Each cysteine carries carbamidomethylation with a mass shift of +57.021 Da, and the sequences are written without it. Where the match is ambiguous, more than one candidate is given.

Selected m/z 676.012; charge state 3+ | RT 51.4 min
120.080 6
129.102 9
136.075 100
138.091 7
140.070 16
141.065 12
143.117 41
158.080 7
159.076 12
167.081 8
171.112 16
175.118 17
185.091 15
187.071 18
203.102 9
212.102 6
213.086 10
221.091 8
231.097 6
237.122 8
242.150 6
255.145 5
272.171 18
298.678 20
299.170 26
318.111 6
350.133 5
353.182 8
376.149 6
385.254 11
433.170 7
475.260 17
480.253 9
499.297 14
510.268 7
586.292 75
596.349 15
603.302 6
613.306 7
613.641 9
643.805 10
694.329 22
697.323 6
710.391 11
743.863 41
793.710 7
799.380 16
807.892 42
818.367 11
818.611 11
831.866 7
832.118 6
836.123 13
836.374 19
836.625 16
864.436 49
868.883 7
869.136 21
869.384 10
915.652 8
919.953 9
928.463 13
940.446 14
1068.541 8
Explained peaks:
175.12 → y1
475.26 → y4
480.25 → y8^2
586.29 → y10^2
643.81 → y11^2
694.33 → y12^2
743.86 → y13^2
807.89 → y14^2
864.44 → y15^2
928.46 → y16^2
171.11 → b2
299.17 → b3
799.38 → y14-NH3^2
919.95 → y16-NH3^2
143.12 → a2
185.09 → int. DP-CO
213.09 → int. DP
242.15 → int. IQ
697.32 → int. PDRNVD
Peptide candidates:
* GIQLQVTDPDRNVDTAQR, probability 99%
Modified residues: none | Molecular formula: C83H140N28O31 | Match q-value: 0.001 | From protein: Uncharacterized protein (NVIE_016740, A0A060HS03) | Protein positions: 344-361 | Organism: Nitrososphaera viennensis | Neutral mass: 2025.014 Da | Peptide ends: one end was not made by the enzyme | Stretches of unproven order: G1-I2, P9-D10, R11-D14, T15-Q17

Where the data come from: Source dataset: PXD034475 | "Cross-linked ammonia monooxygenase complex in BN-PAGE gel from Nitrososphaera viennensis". The sample was taken from Nitrososphaera viennensis EN76. The peptides come from proteins digested with trypsin. Spectra were recorded on Q Exactive HF using HCD fragmentation.